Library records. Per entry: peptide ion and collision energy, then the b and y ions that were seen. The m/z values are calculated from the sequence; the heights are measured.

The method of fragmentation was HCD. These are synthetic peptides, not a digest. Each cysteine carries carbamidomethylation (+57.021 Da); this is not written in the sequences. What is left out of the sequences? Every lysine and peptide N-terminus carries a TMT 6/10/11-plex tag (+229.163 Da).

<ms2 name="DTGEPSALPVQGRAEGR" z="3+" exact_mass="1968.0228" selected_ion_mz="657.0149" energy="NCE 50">
<mz>175.119 181.095 232.140 323.175 345.197 361.183 432.220 446.245 485.265 503.266 632.309 645.343 669.368 729.362 773.401 816.394 887.431 969.522 1000.515</mz>
<rel_int>0.170 0.010 0.280 0.010 0.280 0.030 0.100 0.150 0.060 0.370 1.000 0.010 0.020 0.090 0.010 0.210 0.080 0.030 0.020</rel_int>
<assignment>"y_1+" "y_3++" "y_2+" "y_6++" "b_1+" "y_3+" "y_4+" "b_2+" "y_9++" "b_3+" "b_4+" "y_6+" "y_13++" "b_5+" "y_7+" "b_6+" "b_7+" "y_9+" "b_8+"</assignment>
</ms2>

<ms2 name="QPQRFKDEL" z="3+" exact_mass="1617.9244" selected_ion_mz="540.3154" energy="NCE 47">
<mz>120.081 132.102 358.229 370.224 455.282 583.340 631.359 733.429 880.498 886.510 1261.710</mz>
<rel_int>0.190 0.040 1.000 0.060 0.040 0.090 0.060 0.060 0.060 0.030 0.010</rel_int>
<assignment>"imm. F" "y_1+" "b_1+" "b_4++" "b_2+" "b_3+" "y_8++" "y_4+" "y_5+" "b_5+" "y_8+"</assignment>
</ms2>

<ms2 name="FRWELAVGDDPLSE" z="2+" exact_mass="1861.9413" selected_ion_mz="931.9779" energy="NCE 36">
<mz>148.060 235.092 348.177 377.239 445.229 533.340 566.329 594.840 652.353 709.867 719.419 758.393 814.935 848.462 858.451 961.546 1032.583 1131.651 1188.673 1303.700 1418.727</mz>
<rel_int>0.040 0.110 0.020 0.010 0.110 0.040 0.100 0.040 0.360 1.000 0.010 0.150 0.050 0.060 0.020 0.040 0.070 0.030 0.020 0.050 0.100</rel_int>
<assignment>"y_1+" "y_2+" "y_3+" "b_1+" "y_4+" "b_2+" "b_7++" "b_8++" "b_9++" "b_10++" "b_3+" "b_11++" "b_12++" "b_4+" "b_13++" "b_5+" "b_6+" "b_7+" "b_8+" "b_9+" "b_10+"</assignment>
</ms2>

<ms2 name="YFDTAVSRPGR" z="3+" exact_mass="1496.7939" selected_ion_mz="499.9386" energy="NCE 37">
<mz>165.100 175.119 232.140 243.151 286.667 329.193 336.201 371.720 393.234 422.243 479.757 540.302 553.291 572.326 585.311 655.329 662.348 742.432 756.377 827.414 843.480 926.482 958.506 1013.514 1105.575</mz>
<rel_int>0.020 0.330 0.020 0.010 0.040 0.500 0.030 0.050 0.290 0.750 0.040 0.260 0.140 0.110 0.050 1.000 0.090 0.040 0.410 0.350 0.050 0.040 0.040 0.020 0.030</rel_int>
<assignment>"y_3++" "y_1+" "y_2+" "y_4++" "y_5++" "y_3+" "y_6++" "y_7++" "b_1+" "y_8++" "y_9++" "b_2+" "y_10++" "y_5+" "b_8++" "b_3+" "b_10++" "y_7+" "b_4+" "b_5+" "y_8+" "b_6+" "y_9+" "b_7+" "y_10+"</assignment>
</ms2>

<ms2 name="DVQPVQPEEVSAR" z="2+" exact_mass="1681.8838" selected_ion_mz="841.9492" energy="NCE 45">
<mz>175.119 246.156 333.188 345.197 432.257 444.266 561.299 572.324 669.377 768.445 787.394 896.504 1111.574 1338.701</mz>
<rel_int>0.250 0.050 0.060 1.000 0.100 0.250 0.050 0.270 0.040 0.030 0.050 0.020 0.040 0.010</rel_int>
<assignment>"y_1+" "y_2+" "y_3+" "b_1+" "y_4+" "b_2+" "y_5+" "b_3+" "b_4+" "b_5+" "y_7+" "b_6+" "y_10+" "y_12+"</assignment>
</ms2>

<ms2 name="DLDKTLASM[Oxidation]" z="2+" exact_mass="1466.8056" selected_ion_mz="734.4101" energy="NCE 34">
<mz>166.053 253.085 345.197 458.281 465.787 516.310 572.853 573.308 608.371 651.887 895.512 1031.614 1215.735</mz>
<rel_int>0.120 0.100 0.430 0.100 0.160 0.380 0.790 0.480 1.000 0.520 0.090 0.040 0.040</rel_int>
<assignment>"y_1+" "y_2+" "b_1+" "b_2+" "b_4++" "b_5++" "b_6++" "b_3+" "b_7++" "b_8++" "y_6+" "b_5+" "b_7+"</assignment>
</ms2>

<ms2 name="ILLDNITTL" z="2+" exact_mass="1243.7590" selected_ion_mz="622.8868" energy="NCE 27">
<mz>132.102 233.150 334.197 343.254 569.422 684.449 798.492 911.576 1012.624 1113.672</mz>
<rel_int>0.060 0.760 0.210 0.020 0.120 0.190 1.000 0.830 0.510 0.020</rel_int>
<assignment>"y_1+" "y_2+" "y_3+" "b_1+" "b_3+" "b_4+" "b_5+" "b_6+" "b_7+" "b_8+"</assignment>
</ms2>